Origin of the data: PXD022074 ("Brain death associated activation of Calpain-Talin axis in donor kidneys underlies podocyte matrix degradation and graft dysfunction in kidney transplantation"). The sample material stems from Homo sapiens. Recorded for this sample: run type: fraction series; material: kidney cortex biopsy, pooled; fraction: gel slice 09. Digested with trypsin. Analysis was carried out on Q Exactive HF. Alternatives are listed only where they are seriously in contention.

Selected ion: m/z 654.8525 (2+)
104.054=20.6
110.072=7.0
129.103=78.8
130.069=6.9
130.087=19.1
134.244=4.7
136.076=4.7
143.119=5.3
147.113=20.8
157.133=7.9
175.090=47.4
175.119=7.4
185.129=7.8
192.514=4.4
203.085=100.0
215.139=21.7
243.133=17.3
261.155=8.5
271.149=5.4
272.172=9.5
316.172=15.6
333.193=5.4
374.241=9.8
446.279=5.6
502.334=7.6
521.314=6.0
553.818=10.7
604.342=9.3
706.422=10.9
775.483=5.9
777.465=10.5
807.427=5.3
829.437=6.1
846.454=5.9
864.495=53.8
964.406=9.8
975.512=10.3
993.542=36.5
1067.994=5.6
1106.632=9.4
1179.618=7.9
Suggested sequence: MAIESAGFKLNK
Est. probability: 0.99
Monoisotopic mass: 1307.6908 Da
Explained intensity: 82%
Backbone bonds with an ion: 9 of 11
Organism: Homo sapiens
Measured neutral mass: 1307.690 Da
Stretches of unproven order: M1-A2, G7-F8
Ions assigned:
104.054=20.6 immonium M
110.072=7.0 unknown
129.103=78.8 y1-H2O
130.069=6.9 unknown
130.087=19.1 y1-NH3
134.244=4.7 unknown
136.076=4.7 unknown
143.119=5.3 unknown
147.113=20.8 y1
157.133=7.9 internal AI-CO
175.090=47.4 a2
175.119=7.4 unknown
185.129=7.8 internal AI
192.514=4.4 unknown
203.085=100.0 b2
215.139=21.7 internal IE-CO
243.133=17.3 internal IE
261.155=8.5 y2
271.149=5.4 unknown
272.172=9.5 unknown
316.172=15.6 b3
333.193=5.4 internal GFK
374.241=9.8 y3
446.279=5.6 internal GFKL
502.334=7.6 y4
521.314=6.0 unknown
553.818=10.7 y10 2+
604.342=9.3 unknown
706.422=10.9 y6
775.483=5.9 unknown
777.465=10.5 y7
807.427=5.3 unknown
829.437=6.1 unknown
846.454=5.9 unknown
864.495=53.8 y8
964.406=9.8 unknown
975.512=10.3 y9-H2O
993.542=36.5 y9
1067.994=5.6 unknown
1106.632=9.4 y10
1179.618=7.9 unknown